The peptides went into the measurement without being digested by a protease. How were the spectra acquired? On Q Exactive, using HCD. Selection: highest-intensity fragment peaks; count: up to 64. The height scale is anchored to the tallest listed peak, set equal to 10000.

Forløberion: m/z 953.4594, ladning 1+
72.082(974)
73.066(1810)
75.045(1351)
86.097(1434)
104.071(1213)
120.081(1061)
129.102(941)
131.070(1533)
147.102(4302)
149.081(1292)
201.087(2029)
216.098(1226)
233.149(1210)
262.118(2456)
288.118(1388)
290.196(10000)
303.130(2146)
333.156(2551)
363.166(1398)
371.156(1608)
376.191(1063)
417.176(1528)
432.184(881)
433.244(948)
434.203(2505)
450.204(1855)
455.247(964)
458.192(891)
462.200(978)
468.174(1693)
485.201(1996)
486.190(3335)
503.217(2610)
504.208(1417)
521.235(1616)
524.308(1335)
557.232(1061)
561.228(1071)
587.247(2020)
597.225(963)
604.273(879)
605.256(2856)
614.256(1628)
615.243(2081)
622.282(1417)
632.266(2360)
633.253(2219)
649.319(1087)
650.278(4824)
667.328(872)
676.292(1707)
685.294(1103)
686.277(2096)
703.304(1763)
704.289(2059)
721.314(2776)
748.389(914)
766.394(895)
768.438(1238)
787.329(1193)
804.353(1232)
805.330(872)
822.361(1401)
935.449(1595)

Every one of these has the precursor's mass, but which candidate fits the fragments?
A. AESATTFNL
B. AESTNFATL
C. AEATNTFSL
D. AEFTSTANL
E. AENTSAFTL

Choose B, AESTNFATL. b and y ion matches: 3 for A, 7 for B, 2 for C, 2 for D and 5 for E.

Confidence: 0.99
Peak assignments: 86.097 L/I immonium, 120.081 F immonium, 201.087 b2, 233.149 y2, 288.118 b3, 303.130 int(STN), 333.156 int(NFA), 363.166 int(TNF), 371.156 b4-H2O, 433.244 y4-H2O, 434.203 int(TNFA), 485.201 b5-H2O, 503.217 b5, 622.282 a6, 632.266 b6-H2O, 633.253 b6-NH3, 649.319 y6-NH3, 650.278 b6, 703.304 b7-H2O, 704.289 b7-NH3, 721.314 b7, 804.353 b8-H2O, 805.330 b8-NH3, 822.361 b8, 935.449 prec-H2O